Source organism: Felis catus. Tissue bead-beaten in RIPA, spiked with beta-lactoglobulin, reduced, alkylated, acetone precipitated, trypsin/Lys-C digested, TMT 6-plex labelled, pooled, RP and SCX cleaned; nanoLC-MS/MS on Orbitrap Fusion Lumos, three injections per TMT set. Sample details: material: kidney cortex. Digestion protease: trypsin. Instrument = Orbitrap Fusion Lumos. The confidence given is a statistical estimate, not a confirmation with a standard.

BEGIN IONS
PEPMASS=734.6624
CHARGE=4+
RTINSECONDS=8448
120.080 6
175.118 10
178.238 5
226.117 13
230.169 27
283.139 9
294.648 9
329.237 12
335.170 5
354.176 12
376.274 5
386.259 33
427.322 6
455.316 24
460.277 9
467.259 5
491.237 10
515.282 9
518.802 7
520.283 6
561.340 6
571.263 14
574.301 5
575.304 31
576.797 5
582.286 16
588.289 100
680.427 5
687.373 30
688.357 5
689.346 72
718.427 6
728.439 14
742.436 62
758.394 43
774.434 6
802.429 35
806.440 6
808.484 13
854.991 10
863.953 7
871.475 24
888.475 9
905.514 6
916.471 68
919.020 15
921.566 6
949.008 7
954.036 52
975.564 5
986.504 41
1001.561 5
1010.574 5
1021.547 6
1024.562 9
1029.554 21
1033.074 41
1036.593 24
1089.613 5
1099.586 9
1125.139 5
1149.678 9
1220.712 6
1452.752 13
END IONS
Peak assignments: 175.12 is y1 | 491.24 is y4 | 588.29 is y5 | 294.65 is y5^2 | 758.39 is y7 | 871.48 is y8 | 986.50 is y9 | 1099.59 is y10 | 1452.75 is y13 | 905.51 is y14^2 | 954.04 is y15^2 | 1010.57 is y16^2 | 329.24 is b1 | 460.28 is b2 | 575.30 is b3 | 689.35 is b4 | 802.43 is b5 | 916.47 is b6 | 1029.55 is b7 | 742.44 is b9^2 | 854.99 is b11^2 | 919.02 is b12^2 | 975.56 is b13^2 | 1033.07 is b14^2 | 1089.61 is b15^2 | 1125.14 is b16^2 | 571.26 is y5-NH3 | 1024.56 is b14-NH3^2 | 774.43 is a5 | 888.48 is a6 | 1001.56 is a7 | 226.12 is PQ internal | 283.14 is PAN internal | 354.18 is PQQ internal | 427.32 is PK[+229.1629]-CO internal | 455.32 is PK[+229.1629] internal | 467.26 is PQQI internal | 582.29 is PQQID internal | 680.43 is PK[+229.1629]PQ internal | 808.48 is PK[+229.1629]PQQ internal | 921.57 is PK[+229.1629]PQQI internal | 230.17 is cleaved tag
Candidate: [+229.1629]-VMDNLNLPK[+229.1629]PQQIDIAVPANMR
Conf.: 0.99
Competing matches: none close
Molecular formula: C123[13C]8H221N33[15N]2O36S2
Theoretical neutral mass: 2934.6189 Da
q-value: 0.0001
Protein: Metallo-beta-lactamase domain-containing protein (ETHE1, A0ABI7Z1N7)
Organism: Felis catus
Observed mass: 2934.620 Da
Order not fixed by the main ion series: P10-Q11, A19-M21